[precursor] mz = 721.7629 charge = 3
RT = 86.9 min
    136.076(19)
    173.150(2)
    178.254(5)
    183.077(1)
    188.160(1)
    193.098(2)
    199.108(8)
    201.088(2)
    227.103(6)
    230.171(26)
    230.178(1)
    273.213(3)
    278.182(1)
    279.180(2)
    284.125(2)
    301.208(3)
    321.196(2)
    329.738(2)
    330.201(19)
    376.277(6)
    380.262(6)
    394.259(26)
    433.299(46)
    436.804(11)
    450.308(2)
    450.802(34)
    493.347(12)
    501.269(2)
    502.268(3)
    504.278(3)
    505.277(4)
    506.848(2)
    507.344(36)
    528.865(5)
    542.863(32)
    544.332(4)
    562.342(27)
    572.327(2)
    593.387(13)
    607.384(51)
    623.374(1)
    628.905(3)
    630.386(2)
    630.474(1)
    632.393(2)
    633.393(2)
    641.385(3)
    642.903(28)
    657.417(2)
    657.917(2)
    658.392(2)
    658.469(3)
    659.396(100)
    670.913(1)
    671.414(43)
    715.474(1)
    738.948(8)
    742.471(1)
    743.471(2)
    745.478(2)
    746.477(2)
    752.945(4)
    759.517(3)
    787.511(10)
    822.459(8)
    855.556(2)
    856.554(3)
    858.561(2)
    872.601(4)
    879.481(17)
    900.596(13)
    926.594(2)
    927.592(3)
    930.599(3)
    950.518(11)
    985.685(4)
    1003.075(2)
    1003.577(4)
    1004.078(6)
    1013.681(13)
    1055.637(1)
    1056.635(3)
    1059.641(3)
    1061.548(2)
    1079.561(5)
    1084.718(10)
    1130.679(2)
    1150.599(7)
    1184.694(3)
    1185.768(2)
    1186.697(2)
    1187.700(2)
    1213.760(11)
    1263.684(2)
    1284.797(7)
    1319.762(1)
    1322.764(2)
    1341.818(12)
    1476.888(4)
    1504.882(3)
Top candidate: (+229.16)-AK(+229.16)ELLAEAGYPEGK(+229.16) (99%)
Modifications: a TMT 6/10/11-plex tag on the N-terminus, a TMT 6/10/11-plex tag on K2 and a TMT 6/10/11-plex tag on K14
Elemental formula: C90[13C]12H166N19[15N]3O28
Monoisotopic mass: 2162.2556 Da
Bond coverage: 13 of 13
Protein: Extracellular solute-binding protein family 5 (Dhaf_3016, B8FZX8)
Residues whose order the peaks leave open: none
Marked peaks: y4 (659.396) | b7(2+) (607.384) | y2 (433.299) | b9(2+) (671.414) | b5(2+) (507.344) | b4(2+) (450.802) | b6(2+) (542.863) | b8(2+) (642.903) | y3 (562.342) | tag ion (230.171) | b3(2+) (394.259) | y4(2+) (330.201) | imm(Y) (136.076) | y6 (879.481) | b5 (1013.681) | b4 (900.596) | b9 (1341.818) | b7 (1213.760) | y7 (950.518) | b3 (787.511) | b6 (1084.718) | y5 (822.459) | int(PE-CO) (199.108) | y9 (1150.599) | b8 (1284.797) | y1 (376.277) | int(PE) (227.103) | y8 (1079.561) | a10 (1476.888) | a5 (985.685) | y3-H2O (544.332) | a4 (872.601) | b10(2+) (752.945) | b2 (658.469) | b1 (301.208) | b10 (1504.882) | y4-H2O (641.385) | a3 (759.517) | a1 (273.213) | a7 (1185.768) | y10 (1263.684) | b2(2+) (329.738) | int(AE) (201.088) | y4-H2O(2+) (321.196) | int(PEG) (284.125) | y8-H2O (1061.548) | int(AE-H2O) (183.077) | a2 (630.474)

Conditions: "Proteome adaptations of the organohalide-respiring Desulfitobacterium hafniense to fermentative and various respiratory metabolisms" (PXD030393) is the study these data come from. Sample from Desulfitobacterium hafniense DCB-2. Recorded for this sample: strain: DCB-2; material: cells; extract: OFF-Gel peptide fraction; fraction: 03. For digestion, trypsin was used. Tandem mass spectra were obtained on Orbitrap Fusion Lumos by means of HCD fragmentation.